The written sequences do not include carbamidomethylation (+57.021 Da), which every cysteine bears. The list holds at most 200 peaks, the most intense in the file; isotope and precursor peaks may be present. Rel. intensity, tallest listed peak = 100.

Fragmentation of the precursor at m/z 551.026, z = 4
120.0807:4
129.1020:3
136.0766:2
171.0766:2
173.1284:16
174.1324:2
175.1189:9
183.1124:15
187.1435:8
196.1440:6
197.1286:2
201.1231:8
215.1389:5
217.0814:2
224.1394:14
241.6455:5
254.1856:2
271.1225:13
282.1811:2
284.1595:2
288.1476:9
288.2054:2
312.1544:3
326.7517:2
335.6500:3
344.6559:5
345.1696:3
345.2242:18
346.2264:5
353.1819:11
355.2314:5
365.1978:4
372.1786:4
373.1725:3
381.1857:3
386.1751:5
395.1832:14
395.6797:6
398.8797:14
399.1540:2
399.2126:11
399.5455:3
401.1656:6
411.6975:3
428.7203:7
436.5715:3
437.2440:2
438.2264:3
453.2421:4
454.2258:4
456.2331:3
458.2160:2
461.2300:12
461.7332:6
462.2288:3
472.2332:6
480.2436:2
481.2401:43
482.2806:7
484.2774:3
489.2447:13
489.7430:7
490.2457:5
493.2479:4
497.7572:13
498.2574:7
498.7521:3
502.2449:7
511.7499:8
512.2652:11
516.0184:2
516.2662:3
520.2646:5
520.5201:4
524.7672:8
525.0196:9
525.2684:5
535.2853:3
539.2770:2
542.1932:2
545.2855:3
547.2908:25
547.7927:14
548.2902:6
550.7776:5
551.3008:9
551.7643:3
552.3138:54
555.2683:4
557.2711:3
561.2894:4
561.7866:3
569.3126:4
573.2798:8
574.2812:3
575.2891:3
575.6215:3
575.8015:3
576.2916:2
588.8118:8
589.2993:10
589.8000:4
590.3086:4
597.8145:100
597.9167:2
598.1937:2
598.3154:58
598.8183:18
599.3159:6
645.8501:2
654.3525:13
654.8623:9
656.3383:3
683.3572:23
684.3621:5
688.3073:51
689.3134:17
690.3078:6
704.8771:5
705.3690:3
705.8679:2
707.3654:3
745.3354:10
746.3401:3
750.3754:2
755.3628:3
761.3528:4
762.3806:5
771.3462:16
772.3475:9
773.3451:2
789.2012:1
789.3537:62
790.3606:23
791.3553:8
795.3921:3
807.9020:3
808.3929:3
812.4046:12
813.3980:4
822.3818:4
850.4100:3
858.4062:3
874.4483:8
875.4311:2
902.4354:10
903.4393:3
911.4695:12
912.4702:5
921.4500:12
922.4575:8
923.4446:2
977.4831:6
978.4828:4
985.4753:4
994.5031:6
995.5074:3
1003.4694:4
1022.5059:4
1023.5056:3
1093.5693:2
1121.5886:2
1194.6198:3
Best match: unknown
Precursor neutral mass: 2200.075 Da

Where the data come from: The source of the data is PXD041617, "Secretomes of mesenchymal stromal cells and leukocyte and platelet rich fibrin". The sample was obtained from Homo sapiens. The sample: material: L-PRF conditioned medium; extract: conditioned medium, 3 kDa ultrafiltration. The digestion used trypsin. Instrument and fragmentation method: LTQ Orbitrap Elite, HCD.